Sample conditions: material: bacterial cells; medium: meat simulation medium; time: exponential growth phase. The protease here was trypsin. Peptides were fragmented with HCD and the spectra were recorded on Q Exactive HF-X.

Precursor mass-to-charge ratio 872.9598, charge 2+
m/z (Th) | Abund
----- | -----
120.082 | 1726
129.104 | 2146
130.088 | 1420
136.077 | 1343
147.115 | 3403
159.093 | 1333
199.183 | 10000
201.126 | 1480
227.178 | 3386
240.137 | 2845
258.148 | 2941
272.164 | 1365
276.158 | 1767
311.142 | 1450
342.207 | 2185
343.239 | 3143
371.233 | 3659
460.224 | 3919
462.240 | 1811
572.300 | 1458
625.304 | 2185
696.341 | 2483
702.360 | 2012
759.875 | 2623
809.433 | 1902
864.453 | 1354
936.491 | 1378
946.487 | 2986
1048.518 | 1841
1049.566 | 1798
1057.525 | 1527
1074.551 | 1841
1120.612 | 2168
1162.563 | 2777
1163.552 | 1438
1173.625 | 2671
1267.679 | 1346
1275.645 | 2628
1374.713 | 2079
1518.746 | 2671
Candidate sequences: {"LIDTEVQHLAFW[+15.9949]EK": "likely"}
Neutral mass: 1743.905 Da
Fragment ions:
- y1, 147.115
- y2, 276.158
- y4, 625.304
- y5, 696.341
- y6, 809.433
- y7, 946.487
- y8, 1074.551
- y9, 1173.625
- y11^2, 702.360
- y12, 1518.746
- y12^2, 759.875
- b2, 227.178
- b3, 342.207
- b5, 572.300
- b8, 936.491
- b9, 1049.566
- b10, 1120.612
- b11, 1267.679
- y1-18, 129.104
- y1-17, 130.088
- y2-18, 258.148
- y3-18, 460.224
- y8-17, 1057.525
- a2, 199.183
- prec-17^2, 864.453
- imm F, 120.082
- imm W, 159.093